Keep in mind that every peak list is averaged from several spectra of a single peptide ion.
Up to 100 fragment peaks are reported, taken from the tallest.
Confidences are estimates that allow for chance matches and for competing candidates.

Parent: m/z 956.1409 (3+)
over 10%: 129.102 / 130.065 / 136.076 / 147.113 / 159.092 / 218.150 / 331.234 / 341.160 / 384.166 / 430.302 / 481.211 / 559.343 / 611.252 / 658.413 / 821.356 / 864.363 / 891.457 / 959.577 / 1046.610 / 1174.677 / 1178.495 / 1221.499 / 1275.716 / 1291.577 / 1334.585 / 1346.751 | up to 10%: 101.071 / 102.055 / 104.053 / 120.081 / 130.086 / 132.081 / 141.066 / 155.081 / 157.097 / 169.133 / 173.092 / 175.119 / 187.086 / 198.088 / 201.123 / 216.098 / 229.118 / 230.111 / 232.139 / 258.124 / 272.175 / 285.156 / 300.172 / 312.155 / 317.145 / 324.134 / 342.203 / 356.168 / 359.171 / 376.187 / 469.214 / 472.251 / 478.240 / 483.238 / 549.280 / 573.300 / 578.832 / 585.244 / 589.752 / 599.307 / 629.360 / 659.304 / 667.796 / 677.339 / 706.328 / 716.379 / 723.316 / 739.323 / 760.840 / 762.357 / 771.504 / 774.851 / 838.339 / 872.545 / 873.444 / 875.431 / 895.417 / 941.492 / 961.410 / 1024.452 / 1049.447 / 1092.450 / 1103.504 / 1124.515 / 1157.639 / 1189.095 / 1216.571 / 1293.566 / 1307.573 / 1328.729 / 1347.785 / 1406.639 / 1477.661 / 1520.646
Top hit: (+43.01)-PGWVEHDPMEIWATQSSTLVEVLAK 99%
PTMs: carbamylation on the N-terminus | Calculated mass: 2865.4007 Da | Bonds covered: 22 of 24 | Stretches of unproven order: E5-D7
Fragment assignments:
159.092 → immonium W
1334.585 → b11
1046.610 → y10
1221.499 → b10
959.577 → y9
1275.716 → y12
481.211 → b8++
218.150 → y2
331.234 → y3
864.363 → b7
611.252 → b10++
658.413 → y6
559.343 → y5
384.166 → b3
430.302 → y4
129.102 → y1-H2O
1346.751 → y13
147.113 → y1
341.160 → internal-WAT-H2O
1174.677 → y11
872.545 → y8
1092.450 → b9
258.124 → internal-WA
356.168 → a3
102.055 → immonium E
230.111 → internal-TQ
760.840 → b12++
771.504 → y7
104.053 → immonium M
101.071 → immonium Q
130.086 → y1-NH3
229.118 → internal-VE
198.088 → b2
359.171 → internal-WAT
300.172 → internal-IW
1157.639 → y11-NH3
483.238 → b4
629.360 → y12-H2O++
578.832 → y11-H2O++
317.145 → internal-TQS
472.251 → internal-IWAT
141.066 → b1
961.410 → b8
342.203 → internal-LVE
667.796 → b11++
155.081 → internal-AT-H2O
201.123 → y2-NH3
216.098 → internal-QS
272.175 → internal-IW-CO
173.092 → internal-AT

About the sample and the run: This sample is of Escherichia coli origin. The fragmentation method was HCD.